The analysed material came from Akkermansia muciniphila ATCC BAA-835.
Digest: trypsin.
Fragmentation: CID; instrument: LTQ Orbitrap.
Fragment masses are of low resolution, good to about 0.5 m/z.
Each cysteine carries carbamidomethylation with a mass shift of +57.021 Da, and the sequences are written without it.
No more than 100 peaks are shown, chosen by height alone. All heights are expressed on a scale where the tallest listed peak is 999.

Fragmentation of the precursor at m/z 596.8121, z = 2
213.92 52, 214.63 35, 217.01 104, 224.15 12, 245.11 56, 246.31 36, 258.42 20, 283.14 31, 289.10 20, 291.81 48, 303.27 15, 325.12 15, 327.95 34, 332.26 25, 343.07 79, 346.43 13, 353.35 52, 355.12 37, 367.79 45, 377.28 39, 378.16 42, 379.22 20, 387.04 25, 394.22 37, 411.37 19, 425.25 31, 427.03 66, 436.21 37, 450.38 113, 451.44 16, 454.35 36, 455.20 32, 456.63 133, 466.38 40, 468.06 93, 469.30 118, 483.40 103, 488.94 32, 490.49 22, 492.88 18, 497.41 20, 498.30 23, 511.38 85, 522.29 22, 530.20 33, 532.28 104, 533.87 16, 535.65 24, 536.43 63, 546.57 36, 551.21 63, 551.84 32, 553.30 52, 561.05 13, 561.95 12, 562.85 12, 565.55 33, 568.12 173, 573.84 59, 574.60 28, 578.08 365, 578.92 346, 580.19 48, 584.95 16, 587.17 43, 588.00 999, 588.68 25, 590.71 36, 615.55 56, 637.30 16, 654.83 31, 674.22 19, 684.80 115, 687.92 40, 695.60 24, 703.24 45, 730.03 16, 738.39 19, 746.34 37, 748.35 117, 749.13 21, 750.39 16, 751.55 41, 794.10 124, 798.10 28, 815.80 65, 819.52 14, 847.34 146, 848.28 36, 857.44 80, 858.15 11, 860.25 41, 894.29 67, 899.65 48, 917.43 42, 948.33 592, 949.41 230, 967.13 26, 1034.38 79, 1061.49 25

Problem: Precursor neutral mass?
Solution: Subtract 1.00728 from the m/z and multiply the result by 2: 1191.610 Da.

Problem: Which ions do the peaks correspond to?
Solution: 588.00 -> precursor-H2O++, 948.33 -> y(8), 949.41 -> y(8) M+1, 847.34 -> y(7), 748.35 -> y(6), 217.01 -> a(2), 245.11 -> b(2), 703.24 -> b(6), 917.43 -> b(8), 377.28 -> y(3), 848.28 -> y(7) M+1, 1061.49 -> y(9)

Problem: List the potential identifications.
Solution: MLTVEELTEK 99%